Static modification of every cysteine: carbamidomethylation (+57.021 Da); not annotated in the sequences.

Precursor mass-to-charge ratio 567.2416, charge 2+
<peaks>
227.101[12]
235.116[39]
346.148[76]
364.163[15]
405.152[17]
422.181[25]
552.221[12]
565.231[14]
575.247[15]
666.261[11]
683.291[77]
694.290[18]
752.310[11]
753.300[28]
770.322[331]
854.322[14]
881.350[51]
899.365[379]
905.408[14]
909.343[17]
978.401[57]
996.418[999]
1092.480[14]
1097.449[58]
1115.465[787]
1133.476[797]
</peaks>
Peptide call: HPESNFCSR, 99%
Formula: C46H68N16O16S | Intensity explained: 77% | Bonds covered: 6 of 8 | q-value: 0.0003 | Protein: Alcohol dehydrogenase 1 (Adh1, P00329) | Location: 106-114 | Stretches of unproven order: C7-R9
Annotated peaks: 996.418: y8, 1133.476: precursor, 899.365: y7, 770.322: y6, 683.291: y5, 346.148: b3-H2O, 978.401: y8-H2O, 881.350: y7-H2O, 235.116: b2, 753.300: y6-NH3, 422.181: y3, 694.290: b6-H2O, 405.152: y3-NH3, 575.247: int. PESNF, 364.163: b3, 565.231: b5, 854.322: b7-H2O, 552.221: y4-NH3, 227.101: int. PE, 752.310: y6-H2O, 666.261: y5-NH3

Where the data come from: Sampled organism(s): Mus musculus. Recorded for this sample: material: sperm from caudal epididymis; time: 8 weeks old; multiplexed genotypes: Tmem232 knockout and wild type. Proteolytic enzyme: trypsin. The mass spectrometer was timsTOF Pro. Processing: isotope clusters collapsed and converted to charge 1; other peaks left as measured.